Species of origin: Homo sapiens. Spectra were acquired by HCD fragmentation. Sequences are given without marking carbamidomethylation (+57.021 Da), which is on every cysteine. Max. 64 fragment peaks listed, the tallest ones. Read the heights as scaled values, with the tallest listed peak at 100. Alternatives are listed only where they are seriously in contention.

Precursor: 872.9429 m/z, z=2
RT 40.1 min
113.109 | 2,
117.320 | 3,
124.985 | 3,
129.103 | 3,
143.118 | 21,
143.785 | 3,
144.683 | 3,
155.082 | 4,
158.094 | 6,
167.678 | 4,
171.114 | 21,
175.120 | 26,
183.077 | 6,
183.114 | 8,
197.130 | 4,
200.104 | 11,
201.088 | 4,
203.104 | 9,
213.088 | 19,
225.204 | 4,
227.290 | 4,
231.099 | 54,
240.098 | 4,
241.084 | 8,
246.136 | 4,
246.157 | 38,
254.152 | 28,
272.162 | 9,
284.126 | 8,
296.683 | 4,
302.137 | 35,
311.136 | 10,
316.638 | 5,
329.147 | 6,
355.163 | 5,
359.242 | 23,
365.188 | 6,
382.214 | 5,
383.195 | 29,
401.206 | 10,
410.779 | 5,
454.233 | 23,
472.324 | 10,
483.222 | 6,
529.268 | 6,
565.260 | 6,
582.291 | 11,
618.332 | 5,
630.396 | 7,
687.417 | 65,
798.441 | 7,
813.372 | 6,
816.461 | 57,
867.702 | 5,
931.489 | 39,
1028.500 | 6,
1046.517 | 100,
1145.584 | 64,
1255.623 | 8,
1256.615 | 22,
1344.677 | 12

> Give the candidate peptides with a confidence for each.
AVTEAQVDDEGGTLIAR (99%)

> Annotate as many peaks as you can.
| m/z | ion |
|---|---|
| 143.118 | a2 |
| 158.094 | y1-NH3 |
| 171.114 | b2 |
| 175.120 | y1 |
| 183.077 | int. EA-H2O |
| 200.104 | int. AQ |
| 201.088 | int. EA |
| 203.104 | int. TE-CO |
| 213.088 | int. TE-H2O |
| 231.099 | int. TE |
| 246.157 | y2 |
| 254.152 | b3-H2O |
| 272.162 | b3 |
| 284.126 | int. TEA-H2O |
| 302.137 | int. TEA |
| 311.136 | int. EAQ-H2O |
| 329.147 | int. EAQ |
| 359.242 | y3 |
| 383.195 | b4-H2O |
| 401.206 | b4 |
| 454.233 | b5-H2O |
| 472.324 | y4 |
| 582.291 | b6-H2O |
| 630.396 | y6 |
| 687.417 | y7 |
| 816.461 | y8 |
| 931.489 | y9 |
| 1028.500 | y10-H2O |
| 1046.517 | y10 |
| 1145.584 | y11 |
| 1255.623 | y12-H2O |
| 1256.615 | y12-NH3 |
| 1344.677 | y13 |

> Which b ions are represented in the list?
b2, b3 and b4.

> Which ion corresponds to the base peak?
The signal at m/z 1046.517 is annotated y10: the last 10 residues (DDEGGTLIAR), charge 1+.

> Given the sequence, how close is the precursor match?
Referenced to the computed m/z of 872.9392, the error is +4.2 ppm.

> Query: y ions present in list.
y1, y2, y3, y4, y6, y7, y8, y9, y10, y11 and y13.